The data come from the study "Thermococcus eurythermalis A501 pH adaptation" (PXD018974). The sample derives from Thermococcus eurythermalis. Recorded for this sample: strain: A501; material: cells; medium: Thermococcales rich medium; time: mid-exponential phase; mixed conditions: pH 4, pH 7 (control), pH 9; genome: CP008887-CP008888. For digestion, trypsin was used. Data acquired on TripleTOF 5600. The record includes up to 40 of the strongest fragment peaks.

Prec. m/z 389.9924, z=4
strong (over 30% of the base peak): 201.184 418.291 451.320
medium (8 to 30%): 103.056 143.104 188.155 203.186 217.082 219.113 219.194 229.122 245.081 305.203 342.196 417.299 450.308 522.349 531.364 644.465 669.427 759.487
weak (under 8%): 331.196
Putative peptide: [iTRAQ8plex]-ILLDEFAK[iTRAQ8plex]
Estimated confidence: 99%
Calculated mass: 1555.9435 Da
Precursor error: -1.9 ppm
Cleavages seen: 7 of 7
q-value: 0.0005
Protein match: Histidine--tRNA ligase (hisS, A0A097QSC5)
Location: 163-170
Neutral mass: 1555.940 Da
Explained peaks:
mz,ion
451.320,y(1)
522.349,y(2)
669.427,y(3)
418.291,b(1)
531.364,b(2)
644.465,b(3)
759.487,b(4)
219.113,internal FA
342.196,internal LLD